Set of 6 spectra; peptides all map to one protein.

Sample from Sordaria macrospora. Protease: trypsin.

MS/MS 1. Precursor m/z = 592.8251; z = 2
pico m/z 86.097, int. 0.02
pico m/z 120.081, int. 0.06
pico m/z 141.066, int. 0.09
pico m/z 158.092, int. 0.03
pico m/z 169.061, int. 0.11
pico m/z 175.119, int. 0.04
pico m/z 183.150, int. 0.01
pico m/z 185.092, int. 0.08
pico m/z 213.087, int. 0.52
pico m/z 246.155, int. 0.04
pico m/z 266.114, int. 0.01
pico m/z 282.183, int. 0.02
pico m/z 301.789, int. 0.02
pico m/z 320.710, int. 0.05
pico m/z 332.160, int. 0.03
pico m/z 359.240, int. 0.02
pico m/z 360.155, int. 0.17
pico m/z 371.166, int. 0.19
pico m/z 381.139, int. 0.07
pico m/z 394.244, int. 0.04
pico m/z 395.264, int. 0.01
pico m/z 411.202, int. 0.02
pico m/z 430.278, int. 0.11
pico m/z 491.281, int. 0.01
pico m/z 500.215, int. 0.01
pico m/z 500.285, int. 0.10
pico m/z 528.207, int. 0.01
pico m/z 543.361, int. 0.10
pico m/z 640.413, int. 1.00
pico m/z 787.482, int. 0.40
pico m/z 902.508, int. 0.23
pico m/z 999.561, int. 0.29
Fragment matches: 175.119 (y1 +R); 246.155 (y2 +A); 359.240 (y3 +I); 430.278 (y4 +A); 543.361 (y5 +I); 640.413 (y6 +P); 320.710 (y6 2+); 787.482 (y7 +F); 394.244 (y7 2+); 902.508 (y8 +D); 999.561 (y9 +P); 500.285 (y9 2+); 491.281 (y9-H2O 2+); 169.061 (b2-NH3); 266.114 (b3-NH3); 381.139 (b4-NH3); 528.207 (b5-NH3); 158.092 (a2); 185.092 (PD-CO internal); 213.087 (PD internal); 282.183 (PIA internal); 360.155 (PDF internal); 395.264 (PIAI internal); 86.097 (immonium L/I); 120.081 (immonium F)
Proposed peptide: ANPDFPIAIAR
Conf.: 99%

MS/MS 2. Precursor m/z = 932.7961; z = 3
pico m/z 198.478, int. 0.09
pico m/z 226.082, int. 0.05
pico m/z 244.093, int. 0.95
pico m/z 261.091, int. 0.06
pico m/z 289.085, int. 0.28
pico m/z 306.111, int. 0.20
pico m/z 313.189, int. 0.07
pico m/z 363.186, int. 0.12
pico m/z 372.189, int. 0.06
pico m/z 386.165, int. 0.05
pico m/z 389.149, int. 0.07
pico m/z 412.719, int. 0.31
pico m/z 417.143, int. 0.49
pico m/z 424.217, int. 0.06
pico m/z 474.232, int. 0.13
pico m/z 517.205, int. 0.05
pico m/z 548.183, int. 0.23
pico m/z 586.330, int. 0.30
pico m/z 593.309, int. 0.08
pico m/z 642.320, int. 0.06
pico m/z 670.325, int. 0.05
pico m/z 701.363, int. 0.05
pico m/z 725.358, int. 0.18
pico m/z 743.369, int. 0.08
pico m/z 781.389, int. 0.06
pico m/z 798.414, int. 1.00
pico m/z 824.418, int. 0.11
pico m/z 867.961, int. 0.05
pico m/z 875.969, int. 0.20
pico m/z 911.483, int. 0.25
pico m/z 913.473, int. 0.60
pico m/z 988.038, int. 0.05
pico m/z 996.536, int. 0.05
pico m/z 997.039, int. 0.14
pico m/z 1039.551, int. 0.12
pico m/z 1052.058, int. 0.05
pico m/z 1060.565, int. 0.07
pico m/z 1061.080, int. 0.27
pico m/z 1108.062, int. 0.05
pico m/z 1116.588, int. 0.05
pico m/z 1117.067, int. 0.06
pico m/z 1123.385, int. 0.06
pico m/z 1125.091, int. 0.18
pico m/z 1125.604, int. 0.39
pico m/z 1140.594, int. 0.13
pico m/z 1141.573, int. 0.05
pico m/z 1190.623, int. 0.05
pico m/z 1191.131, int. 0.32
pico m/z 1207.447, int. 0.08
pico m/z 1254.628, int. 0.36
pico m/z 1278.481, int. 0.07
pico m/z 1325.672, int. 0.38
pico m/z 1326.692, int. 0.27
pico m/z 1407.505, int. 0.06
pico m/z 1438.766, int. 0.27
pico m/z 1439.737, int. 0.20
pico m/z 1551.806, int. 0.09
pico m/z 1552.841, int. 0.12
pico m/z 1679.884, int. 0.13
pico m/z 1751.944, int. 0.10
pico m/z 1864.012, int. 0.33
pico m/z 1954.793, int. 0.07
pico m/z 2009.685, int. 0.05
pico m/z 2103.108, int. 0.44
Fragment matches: 586.330 (y5); 701.363 (y6 +D); 798.414 (y7 +P); 911.483 (y8 +L); 1039.551 (y9 +Q); 1140.594 (y10 +T); 1254.628 (y11 +N); 1325.672 (y12 +A); 1438.766 (y13 +L); 1679.884 (y15 +QL); 875.969 (y16 2+ +A); 1864.012 (y17 +L); 996.536 (y18 2+ +Q); 1060.565 (y19 2+ +Q); 1125.091 (y20 2+ +E); 1190.623 (y21 2+ +M); 289.085 (b2 +[Acetyl]-MD); 417.143 (b3 +Q); 548.183 (b4 +M); 781.389 (y7-NH3); 988.038 (y18-NH3 2+); 2103.108 (y19-NH3); 1052.058 (y19-NH3 2+); 1116.588 (y20-NH3 2+); 261.091 (a2); 389.149 (a3); 244.093 (DQ internal); 386.165 (EQQ internal); 517.205 (QMEQ internal)
Proposed peptide: [Acetyl]-MDQMEQQLAQLLANTQLPDEGPRK
Conf.: 99%

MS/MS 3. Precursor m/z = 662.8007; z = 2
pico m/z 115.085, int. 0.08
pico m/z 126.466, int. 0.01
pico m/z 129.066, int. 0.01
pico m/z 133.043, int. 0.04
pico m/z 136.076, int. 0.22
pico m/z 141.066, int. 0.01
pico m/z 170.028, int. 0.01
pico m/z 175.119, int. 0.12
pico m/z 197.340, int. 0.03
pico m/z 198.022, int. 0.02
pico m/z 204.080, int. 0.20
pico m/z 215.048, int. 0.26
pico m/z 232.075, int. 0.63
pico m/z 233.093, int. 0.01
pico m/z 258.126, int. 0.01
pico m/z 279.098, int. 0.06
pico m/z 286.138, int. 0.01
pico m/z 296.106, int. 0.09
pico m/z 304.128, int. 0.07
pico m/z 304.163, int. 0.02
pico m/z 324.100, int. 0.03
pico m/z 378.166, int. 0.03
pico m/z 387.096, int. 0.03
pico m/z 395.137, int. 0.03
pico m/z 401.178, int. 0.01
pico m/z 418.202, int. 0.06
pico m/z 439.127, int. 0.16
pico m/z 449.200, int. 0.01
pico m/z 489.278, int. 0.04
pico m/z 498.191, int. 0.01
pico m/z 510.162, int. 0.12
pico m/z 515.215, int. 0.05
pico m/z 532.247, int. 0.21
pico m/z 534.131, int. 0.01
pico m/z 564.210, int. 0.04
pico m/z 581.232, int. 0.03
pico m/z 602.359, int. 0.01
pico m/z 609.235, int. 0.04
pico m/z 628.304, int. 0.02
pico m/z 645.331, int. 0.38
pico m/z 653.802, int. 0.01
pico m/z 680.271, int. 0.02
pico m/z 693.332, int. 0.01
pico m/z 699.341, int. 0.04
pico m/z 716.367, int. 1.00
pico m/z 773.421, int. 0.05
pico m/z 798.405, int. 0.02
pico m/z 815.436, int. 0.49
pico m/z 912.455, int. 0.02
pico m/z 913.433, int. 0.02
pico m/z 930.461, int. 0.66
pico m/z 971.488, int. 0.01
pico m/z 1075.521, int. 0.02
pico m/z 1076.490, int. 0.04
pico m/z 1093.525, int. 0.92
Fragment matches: 175.119 (y1 +R); 304.163 (y2 +E); 418.202 (y3 +N); 532.247 (y4 +N); 645.331 (y5 +L); 716.367 (y6 +A); 815.436 (y7 +V); 930.461 (y8 +D); 1093.525 (y9 +Y); 232.075 (b2 +AC[Carbamidomethyl]); 395.137 (b3 +Y); 510.162 (b4 +D); 609.235 (b5 +V); 680.271 (b6 +A); 401.178 (y3-NH3); 515.215 (y4-NH3); 628.304 (y5-NH3); 699.341 (y6-NH3); 798.405 (y7-NH3); 912.455 (y8-H2O); 913.433 (y8-NH3); 1075.521 (y9-H2O); 1076.490 (y9-NH3); 204.080 (a2); 279.098 (YD internal); 286.138 (DVA internal); 296.106 (C[Carbamidomethyl]Y-CO internal); 324.100 (C[Carbamidomethyl]Y internal); 378.166 (YDV internal); 439.127 (C[Carbamidomethyl]YD internal); 449.200 (YDVA internal); 133.043 (immonium C(cam)); 136.076 (immonium Y)
Proposed peptide: AC[Carbamidomethyl]YDVALNNER
Conf.: 99%

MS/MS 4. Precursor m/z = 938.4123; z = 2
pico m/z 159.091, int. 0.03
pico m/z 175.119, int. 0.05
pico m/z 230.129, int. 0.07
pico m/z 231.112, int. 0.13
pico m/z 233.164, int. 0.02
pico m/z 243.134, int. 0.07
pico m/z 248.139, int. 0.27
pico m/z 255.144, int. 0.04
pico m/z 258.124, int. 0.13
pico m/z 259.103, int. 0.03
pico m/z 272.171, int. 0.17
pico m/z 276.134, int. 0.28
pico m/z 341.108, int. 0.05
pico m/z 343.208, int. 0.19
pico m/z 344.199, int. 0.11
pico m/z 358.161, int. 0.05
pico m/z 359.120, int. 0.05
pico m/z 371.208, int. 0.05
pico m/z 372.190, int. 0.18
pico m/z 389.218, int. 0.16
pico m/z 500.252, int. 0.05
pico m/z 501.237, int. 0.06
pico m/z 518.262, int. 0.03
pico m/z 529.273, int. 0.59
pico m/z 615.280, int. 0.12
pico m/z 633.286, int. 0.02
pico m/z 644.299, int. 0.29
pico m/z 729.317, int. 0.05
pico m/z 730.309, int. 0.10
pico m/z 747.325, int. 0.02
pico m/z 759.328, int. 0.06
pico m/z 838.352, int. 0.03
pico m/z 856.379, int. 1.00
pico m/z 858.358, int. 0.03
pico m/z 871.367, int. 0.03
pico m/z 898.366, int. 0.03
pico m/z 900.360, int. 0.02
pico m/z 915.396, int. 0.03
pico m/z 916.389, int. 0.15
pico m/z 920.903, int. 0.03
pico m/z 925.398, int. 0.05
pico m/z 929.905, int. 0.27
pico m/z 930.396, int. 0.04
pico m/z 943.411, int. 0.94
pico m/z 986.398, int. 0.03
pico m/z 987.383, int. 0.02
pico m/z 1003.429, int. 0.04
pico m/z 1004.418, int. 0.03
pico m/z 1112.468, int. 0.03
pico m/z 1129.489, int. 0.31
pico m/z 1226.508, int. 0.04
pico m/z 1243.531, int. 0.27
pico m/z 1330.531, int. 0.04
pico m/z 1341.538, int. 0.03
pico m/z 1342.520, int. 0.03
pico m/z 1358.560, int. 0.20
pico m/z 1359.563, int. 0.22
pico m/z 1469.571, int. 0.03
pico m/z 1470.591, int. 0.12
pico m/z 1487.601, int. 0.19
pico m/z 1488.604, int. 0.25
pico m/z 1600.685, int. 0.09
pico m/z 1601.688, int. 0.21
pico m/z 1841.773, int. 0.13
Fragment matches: 175.119 (y1 +R); 272.171 (y2 +P); 343.208 (y3 +A); 529.273 (y5 +GE); 644.299 (y6 +D); 759.328 (y7 +D); 856.379 (y8 +P); 943.411 (y9 +S); 1129.489 (y10 +W); 1243.531 (y11 +N); 1358.560 (y12 +D); 1487.601 (y13 +E); 1600.685 (y14 +I); 276.134 (b2 +QF); 389.218 (b3 +I); 518.262 (b4 +E); 633.286 (b5 +D); 747.325 (b6 +N); 255.144 (y2-NH3); 925.398 (y9-H2O); 1112.468 (y10-NH3); 1226.508 (y11-NH3); 1341.538 (y12-NH3); 258.124 (b2-H2O); 371.208 (b3-H2O); 372.190 (b3-NH3); 500.252 (b4-H2O); 501.237 (b4-NH3); 615.280 (b5-H2O); 729.317 (b6-H2O); 730.309 (b6-NH3); 915.396 (b7-H2O); 916.389 (b7-NH3); 1330.531 (b11-NH3); 248.139 (a2); 243.134 (IE internal); 341.108 (EDN-H2O internal); 358.161 (IED internal); 359.120 (EDN internal); 159.091 (immonium W); 1359.563 (y12 isotope); 1488.604 (y13 isotope)
Proposed peptide: QFIEDNWSPDDGEAPR
Conf.: 99%

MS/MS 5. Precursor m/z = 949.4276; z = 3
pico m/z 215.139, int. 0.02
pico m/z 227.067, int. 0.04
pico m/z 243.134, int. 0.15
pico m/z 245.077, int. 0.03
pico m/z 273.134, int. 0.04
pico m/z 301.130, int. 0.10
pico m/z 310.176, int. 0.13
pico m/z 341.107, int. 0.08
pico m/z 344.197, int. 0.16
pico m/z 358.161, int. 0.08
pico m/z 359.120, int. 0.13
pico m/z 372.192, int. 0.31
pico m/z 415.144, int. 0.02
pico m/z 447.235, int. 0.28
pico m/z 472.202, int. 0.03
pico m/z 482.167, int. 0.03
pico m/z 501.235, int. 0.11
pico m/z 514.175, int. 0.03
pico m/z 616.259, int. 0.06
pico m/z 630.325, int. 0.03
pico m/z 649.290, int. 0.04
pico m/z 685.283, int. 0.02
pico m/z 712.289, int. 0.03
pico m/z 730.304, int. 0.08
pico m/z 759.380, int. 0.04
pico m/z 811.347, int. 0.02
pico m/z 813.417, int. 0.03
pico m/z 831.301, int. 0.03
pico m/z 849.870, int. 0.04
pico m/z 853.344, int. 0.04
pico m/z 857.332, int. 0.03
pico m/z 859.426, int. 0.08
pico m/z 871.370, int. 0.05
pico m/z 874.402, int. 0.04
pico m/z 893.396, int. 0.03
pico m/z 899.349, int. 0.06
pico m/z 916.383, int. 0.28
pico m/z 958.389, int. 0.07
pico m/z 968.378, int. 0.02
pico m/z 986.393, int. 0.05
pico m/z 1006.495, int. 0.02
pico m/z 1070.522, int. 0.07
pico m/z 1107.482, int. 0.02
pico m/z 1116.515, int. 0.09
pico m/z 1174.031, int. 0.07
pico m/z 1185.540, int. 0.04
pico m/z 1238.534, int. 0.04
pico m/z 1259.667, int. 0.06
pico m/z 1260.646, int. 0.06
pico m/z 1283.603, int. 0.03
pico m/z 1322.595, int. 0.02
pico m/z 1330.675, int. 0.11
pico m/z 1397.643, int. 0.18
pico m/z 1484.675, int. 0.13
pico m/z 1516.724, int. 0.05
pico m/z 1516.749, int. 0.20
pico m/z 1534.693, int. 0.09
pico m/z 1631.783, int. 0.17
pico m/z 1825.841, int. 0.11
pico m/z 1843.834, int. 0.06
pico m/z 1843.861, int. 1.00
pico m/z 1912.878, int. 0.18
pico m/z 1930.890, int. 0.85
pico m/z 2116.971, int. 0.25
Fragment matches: 310.176 (y2 +YK); 447.235 (y3 +H); 649.290 (y5 +SD); 859.426 (y7 +PI); 1006.495 (y8 +F); 1259.667 (y10 +PR); 630.325 (y10 2+); 1330.675 (y11 +A); 1516.749 (y13 +GE); 1631.783 (y14 +D); 1843.861 (y16 +PD); 1930.890 (y17 +S); 2116.971 (y18 +W); 372.192 (b3 +[Gln->pyro-Glu]-QFI); 501.235 (b4 +E); 616.259 (b5 +D); 730.304 (b6 +N); 916.383 (b7 +W); 1825.841 (y16-H2O); 1912.878 (y17-H2O); 712.289 (b6-H2O); 899.349 (b7-NH3); 986.393 (b8-NH3); 344.197 (a3); 215.139 (IE-CO internal); 227.067 (ED-H2O internal); 243.134 (IE internal); 245.077 (ED internal); 273.134 (NW-CO internal); 301.130 (NW internal); 341.107 (EDN-H2O internal); 358.161 (IED internal); 359.120 (EDN internal); 415.144 (SPDD internal); 472.202 (IEDN internal); 514.175 (PDDGE internal)
Proposed peptide: [Gln->pyro-Glu]-QFIEDNWSPDDGEAPRFPISDHYK
Conf.: 99%

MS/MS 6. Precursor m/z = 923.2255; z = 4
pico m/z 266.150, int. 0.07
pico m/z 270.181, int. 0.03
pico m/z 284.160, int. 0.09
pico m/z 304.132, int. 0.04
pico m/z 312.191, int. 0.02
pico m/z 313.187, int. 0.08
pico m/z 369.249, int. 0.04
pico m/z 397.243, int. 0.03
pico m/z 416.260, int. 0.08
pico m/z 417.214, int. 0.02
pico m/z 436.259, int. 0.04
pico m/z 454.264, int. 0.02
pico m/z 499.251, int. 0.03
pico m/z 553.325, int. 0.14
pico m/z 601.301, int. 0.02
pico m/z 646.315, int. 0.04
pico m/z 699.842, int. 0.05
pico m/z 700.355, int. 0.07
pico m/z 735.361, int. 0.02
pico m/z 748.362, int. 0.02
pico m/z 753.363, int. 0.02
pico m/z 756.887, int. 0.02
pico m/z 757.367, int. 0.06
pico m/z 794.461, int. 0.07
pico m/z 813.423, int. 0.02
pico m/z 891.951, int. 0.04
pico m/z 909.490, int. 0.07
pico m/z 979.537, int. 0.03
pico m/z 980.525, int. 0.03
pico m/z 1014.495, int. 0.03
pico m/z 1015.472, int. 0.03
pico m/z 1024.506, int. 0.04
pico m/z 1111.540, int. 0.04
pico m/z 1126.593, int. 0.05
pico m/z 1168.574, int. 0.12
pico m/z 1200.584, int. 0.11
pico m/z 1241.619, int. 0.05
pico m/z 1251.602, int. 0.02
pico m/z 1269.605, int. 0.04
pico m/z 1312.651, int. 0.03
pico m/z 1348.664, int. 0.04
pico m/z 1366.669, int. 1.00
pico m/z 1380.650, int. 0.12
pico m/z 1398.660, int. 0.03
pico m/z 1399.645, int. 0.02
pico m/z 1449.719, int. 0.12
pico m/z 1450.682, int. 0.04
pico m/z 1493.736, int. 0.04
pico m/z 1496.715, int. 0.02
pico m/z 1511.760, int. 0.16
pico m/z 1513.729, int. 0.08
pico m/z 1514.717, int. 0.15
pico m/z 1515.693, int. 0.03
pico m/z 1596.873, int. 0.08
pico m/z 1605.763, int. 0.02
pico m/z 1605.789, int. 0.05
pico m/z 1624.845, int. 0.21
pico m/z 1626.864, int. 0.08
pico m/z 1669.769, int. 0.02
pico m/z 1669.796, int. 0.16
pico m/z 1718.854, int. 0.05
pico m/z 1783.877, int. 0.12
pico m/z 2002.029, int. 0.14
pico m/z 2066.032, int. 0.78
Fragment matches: 416.260 (y4); 553.325 (y5 +H); 794.461 (y7 +QL); 909.490 (y8 +D); 1024.506 (y9 +D); 1111.540 (y10 +S); 1168.574 (y11 +G); 1269.605 (y12 +T); 1366.669 (y13 +P); 1513.729 (y14 +M[Oxidation]); 757.367 (y14 2+); 1669.796 (y16 +GV); 891.951 (y17 2+ +L); 2066.032 (y20 +PSV); 313.187 (b3 +IAQ); 499.251 (b5 +AD); 646.315 (b6 +F); 1014.495 (b9 +PDR); 1200.584 (b10 +W); 1398.660 (b12 +PT); 699.842 (b12 2+); 1511.760 (b13 +L); 1624.845 (b14 +L); 1251.602 (y12-H2O); 1348.664 (y13-H2O); 748.362 (y14-H2O 2+); 1605.789 (y16-CH4SO); 2002.029 (y20-CH4SO); 1380.650 (b12-H2O); 1493.736 (b13-H2O); 266.150 (PSV-H2O internal); 270.181 (VLG internal); 284.160 (PSV internal); 304.132 (GVM[Oxidation] internal); 312.191 (PTL internal); 369.249 (VLGV internal); 397.243 (LPSV internal); 417.214 (LGVM[Oxidation] internal); 454.264 (PSVLG internal); 753.363 (PDRWPT internal)
Proposed peptide: IAQADFPDRWPTLLPSVLGVM[Oxidation]PTGSDDQLHGALR
Conf.: 99%

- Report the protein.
  Importin N-terminal domain-containing protein (SMACR_04697, A0A8S8ZN91).

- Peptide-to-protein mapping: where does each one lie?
  MDQMEQQLAQLLANTQLPDEGPRK (1-24), ANPDFPIAIAR (35-45), QFIEDNWSPDDGEAPR (66-81), QFIEDNWSPDDGEAPRFPISDHYK (66-89), IAQADFPDRWPTLLPSVLGVMPTGSDDQLHGALR (120-153), ACYDVALNNER (178-188).

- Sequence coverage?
  Covered residues: 104/1033 (10%).